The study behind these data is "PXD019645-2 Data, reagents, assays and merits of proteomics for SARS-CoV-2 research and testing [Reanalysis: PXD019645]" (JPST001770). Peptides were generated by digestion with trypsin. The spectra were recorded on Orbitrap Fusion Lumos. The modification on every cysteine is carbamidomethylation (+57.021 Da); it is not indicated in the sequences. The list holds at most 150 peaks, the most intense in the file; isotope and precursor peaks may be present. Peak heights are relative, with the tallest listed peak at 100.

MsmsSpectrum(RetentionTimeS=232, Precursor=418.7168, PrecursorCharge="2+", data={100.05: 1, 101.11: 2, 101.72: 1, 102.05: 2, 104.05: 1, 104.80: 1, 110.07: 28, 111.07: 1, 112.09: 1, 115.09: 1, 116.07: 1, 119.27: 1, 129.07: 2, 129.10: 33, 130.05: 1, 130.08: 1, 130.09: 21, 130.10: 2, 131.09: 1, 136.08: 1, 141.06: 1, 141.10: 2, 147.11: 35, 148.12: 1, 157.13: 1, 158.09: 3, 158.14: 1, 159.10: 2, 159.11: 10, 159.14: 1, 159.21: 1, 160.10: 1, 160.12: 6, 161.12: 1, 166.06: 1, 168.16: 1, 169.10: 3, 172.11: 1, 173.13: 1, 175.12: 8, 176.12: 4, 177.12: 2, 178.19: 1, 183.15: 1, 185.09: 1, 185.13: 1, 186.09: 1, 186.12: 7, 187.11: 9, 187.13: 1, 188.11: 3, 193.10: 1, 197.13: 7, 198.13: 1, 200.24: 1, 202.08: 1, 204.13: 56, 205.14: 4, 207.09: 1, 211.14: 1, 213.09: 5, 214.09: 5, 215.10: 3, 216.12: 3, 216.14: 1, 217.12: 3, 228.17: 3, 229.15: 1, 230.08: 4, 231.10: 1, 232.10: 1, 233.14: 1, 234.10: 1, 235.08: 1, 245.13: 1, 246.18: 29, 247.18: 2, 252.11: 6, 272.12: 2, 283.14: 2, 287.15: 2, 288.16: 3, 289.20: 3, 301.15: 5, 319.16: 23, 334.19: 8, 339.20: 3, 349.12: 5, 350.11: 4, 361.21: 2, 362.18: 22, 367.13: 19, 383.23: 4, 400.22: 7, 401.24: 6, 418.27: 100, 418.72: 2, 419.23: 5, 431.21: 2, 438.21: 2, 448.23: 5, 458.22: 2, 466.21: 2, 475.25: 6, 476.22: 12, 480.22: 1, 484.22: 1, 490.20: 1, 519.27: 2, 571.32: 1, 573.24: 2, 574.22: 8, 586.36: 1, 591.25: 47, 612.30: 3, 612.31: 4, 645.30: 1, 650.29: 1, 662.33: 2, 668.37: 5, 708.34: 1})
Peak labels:
| m/z | ion |
|---|---|
| 147.11 | y1 |
| 246.18 | y2 |
| 361.21 | y3 |
| 475.25 | y4 |
| 612.31 | y5 |
| 362.18 | b3 |
| 476.22 | b4 |
| 591.25 | b5 |
| 129.10 | y1-H2O |
| 130.09 | y1-NH3 |
| 228.17 | y2-H2O |
| 229.15 | y2-NH3 |
| 458.22 | y4-NH3 |
| 573.24 | b5-H2O |
| 574.22 | b5-NH3 |
| 197.13 | a2 |
| 334.19 | a3 |
| 448.23 | a4 |
| 418.72 | p++ |
| 187.11 | internal DV-CO |
| 202.08 | internal ND-CO |
| 215.10 | internal DV |
| 230.08 | internal ND |
| 252.11 | internal HN |
| 367.13 | internal HND |
| 466.21 | internal HNDV |
| 101.11 | imm K |
| 110.07 | imm H |
| 111.07 | imm H iso1 |
| 131.09 | y1-NH3 iso1 |
| 148.12 | y1 iso1 |
| 188.11 | internal DV-CO iso1 |
| 198.13 | a2 iso1 |
| 247.18 | y2 iso1 |
Assignment: [Gln->pyro-Glu]-QIHNDVK [confident, 99%]
Formula: C36H57N11O12; Calculated monoisotopic mass: 835.4188 Da; Cleavages seen: 5 of 6; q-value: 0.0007; Stretches of unproven order: Q1-I2